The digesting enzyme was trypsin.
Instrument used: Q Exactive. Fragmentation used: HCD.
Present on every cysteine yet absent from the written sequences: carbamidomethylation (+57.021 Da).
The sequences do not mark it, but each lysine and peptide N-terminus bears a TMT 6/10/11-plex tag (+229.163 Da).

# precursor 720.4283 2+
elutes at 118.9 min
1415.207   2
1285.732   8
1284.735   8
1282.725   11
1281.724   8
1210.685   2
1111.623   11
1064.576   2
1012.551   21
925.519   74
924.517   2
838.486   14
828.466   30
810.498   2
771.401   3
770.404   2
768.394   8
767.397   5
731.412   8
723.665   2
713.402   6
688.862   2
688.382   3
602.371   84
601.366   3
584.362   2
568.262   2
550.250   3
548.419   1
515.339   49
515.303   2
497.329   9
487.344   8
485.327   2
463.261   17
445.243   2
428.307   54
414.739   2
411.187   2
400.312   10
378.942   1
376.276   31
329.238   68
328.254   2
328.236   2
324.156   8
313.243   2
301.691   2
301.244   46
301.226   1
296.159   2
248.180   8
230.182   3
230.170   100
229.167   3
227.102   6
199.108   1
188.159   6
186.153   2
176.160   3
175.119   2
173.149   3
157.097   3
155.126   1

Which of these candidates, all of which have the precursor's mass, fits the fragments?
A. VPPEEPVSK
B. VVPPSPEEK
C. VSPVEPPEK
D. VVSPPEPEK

D, i.e. VVSPPEPEK. Number of matched b and y ions: 4 for A, 7 for B, 8 for C and 14 for D.

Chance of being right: 99%
Peak identities:
376.276  y1
602.371  y3
731.412  y4
828.466  y5
414.739  y5^2
925.519  y6
463.261  y6^2
1012.551  y7
1111.623  y8
329.238  b1
428.307  b2
515.339  b3
838.486  b6
1064.576  b8
584.362  y3-H2O
713.402  y4-H2O
497.329  b3-H2O
301.244  a1
400.312  a2
487.344  a3
810.498  a6
199.108  int(PE-CO)
227.102  int(PE)
324.156  int(PPE)
411.187  int(SPPE)
550.250  int(PPEPE)
230.170  tag ion